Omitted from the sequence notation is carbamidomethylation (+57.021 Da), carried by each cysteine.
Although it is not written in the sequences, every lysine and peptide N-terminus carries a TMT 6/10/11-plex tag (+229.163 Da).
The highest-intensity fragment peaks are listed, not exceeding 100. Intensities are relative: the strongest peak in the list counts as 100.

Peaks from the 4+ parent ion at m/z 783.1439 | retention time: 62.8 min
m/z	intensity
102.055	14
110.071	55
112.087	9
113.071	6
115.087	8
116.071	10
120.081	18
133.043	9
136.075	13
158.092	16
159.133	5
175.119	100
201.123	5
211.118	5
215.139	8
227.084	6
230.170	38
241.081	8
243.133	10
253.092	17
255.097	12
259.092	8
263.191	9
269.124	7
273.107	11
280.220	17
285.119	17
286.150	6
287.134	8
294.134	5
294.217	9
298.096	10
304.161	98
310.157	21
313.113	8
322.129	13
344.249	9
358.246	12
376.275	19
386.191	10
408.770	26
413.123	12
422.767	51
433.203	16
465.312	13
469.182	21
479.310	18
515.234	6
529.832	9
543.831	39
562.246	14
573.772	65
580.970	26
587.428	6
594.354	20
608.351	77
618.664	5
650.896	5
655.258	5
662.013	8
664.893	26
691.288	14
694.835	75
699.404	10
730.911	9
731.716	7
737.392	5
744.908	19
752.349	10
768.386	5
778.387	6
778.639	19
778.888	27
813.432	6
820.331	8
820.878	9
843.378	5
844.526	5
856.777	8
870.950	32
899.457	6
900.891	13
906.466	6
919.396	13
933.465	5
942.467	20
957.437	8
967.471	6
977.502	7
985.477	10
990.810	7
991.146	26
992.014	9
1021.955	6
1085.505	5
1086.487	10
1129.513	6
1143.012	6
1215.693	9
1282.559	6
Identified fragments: none made
Best match: not identified
Measured neutral mass: 3128.546 Da

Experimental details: organism=Mus musculus. Sample details: material: CD4+ T cell blasts; extract: streptavidin affinity purification; mixed: p110δ-AviTag vs control pull-down, unstimulated vs TCR-stimulated. Proteolysis: trypsin. Instrument: Q Exactive Plus, HCD.